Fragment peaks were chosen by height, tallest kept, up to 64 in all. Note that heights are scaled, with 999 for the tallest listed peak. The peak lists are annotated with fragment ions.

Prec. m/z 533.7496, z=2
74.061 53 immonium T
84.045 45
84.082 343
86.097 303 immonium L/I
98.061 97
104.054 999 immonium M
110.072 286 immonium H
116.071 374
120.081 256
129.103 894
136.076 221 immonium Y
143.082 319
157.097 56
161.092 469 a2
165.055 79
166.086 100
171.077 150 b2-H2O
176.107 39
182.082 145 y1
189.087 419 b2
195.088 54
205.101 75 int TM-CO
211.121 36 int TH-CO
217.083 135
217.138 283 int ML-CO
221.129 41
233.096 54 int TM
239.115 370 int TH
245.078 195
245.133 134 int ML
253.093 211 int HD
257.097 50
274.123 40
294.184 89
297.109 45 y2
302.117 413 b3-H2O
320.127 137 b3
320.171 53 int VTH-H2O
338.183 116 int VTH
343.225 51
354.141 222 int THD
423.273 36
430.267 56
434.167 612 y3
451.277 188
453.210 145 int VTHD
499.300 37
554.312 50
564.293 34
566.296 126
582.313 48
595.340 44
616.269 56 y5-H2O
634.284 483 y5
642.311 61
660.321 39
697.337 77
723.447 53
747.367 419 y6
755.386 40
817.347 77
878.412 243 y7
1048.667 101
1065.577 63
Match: STMLVTHDY
ID confidence: 99%
Error: +4.3 ppm
Intensity explained: 62%
Bond coverage: 6 of 8
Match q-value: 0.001
Measured neutral mass: 1065.485 Da

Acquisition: organism=Homo sapiens. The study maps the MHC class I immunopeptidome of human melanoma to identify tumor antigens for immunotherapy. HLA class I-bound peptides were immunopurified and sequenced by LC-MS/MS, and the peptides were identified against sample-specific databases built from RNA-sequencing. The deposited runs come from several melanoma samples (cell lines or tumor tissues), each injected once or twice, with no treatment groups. Digestion protocol: none (no protease). Spectrometer: orbitrap.